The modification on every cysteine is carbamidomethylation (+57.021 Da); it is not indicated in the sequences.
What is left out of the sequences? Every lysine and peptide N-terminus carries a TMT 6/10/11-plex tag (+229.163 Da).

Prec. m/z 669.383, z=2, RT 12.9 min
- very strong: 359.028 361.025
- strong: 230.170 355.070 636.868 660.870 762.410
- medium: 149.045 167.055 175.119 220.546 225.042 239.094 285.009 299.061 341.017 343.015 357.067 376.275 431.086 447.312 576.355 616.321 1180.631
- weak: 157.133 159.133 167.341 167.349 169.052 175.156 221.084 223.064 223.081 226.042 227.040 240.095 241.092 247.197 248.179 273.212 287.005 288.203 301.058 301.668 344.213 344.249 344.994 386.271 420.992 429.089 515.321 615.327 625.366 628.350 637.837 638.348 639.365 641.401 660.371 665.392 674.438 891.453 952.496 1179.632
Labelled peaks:
| m/z | ion |
|---|---|
| 660.870 | parent-NH3^2+ |
| 762.410 | b4 |
| 230.170 | intact tag |
| 576.355 | y3 |
| 447.312 | y2 |
| 376.275 | y1 |
| 660.371 | parent-H2O^2+ |
| 386.271 | b1 |
| 891.453 | b5 |
| 952.496 | y6 |
Suggested sequence: RFNDEAK
How sure: 0.90
Cleavages seen: 4 of 6
Measured neutral mass: 1336.751 Da
Order taken from the database: F2-D4

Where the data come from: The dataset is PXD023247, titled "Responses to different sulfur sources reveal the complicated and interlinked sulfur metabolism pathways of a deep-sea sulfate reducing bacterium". The specimen is from Oceanidesulfovibrio marinus. Proteolysis was carried out with trypsin. Precursors were fragmented using HCD; instrument: Q Exactive Plus.